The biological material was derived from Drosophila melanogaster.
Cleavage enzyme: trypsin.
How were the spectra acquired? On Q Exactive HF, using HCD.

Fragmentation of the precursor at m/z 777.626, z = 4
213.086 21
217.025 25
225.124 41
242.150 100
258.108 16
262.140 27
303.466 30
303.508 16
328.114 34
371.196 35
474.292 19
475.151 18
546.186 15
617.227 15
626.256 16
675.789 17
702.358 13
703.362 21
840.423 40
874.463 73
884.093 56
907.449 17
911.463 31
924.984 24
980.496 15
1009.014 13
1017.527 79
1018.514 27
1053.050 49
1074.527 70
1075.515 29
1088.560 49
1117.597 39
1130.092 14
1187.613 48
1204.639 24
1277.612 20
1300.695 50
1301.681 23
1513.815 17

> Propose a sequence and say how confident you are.
LQESPDDM[Oxidation]AAGQTPHNVLLYAHNDLVDK
Posterior probability: 0.99

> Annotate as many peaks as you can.
ion	m/z
y2	262.140
y4	474.292
y6	703.362
y7	840.423
y8	911.463
y9	1074.527
y10	1187.613
y11	1300.695
y13	1513.815
y15(2+)	874.463
y16(2+)	924.984
y18(2+)	1017.527
y19(2+)	1053.050
y19(3+)	702.358
y20(2+)	1088.560
y24(3+)	884.093
b2	242.150
b3	371.196
y17-17(2+)	980.496
y18-17(2+)	1009.014
b2-17	225.124
int. PD	213.086
int. QE	258.108
int. PDD	328.114
int. PDDM[Oxidation]	475.151
int. PDDM[Oxidation]A	546.186
int. PDDM[Oxidation]AA	617.227

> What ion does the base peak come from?
m/z 242.150, ion b2, the first 2 residues (LQ), charge 1+.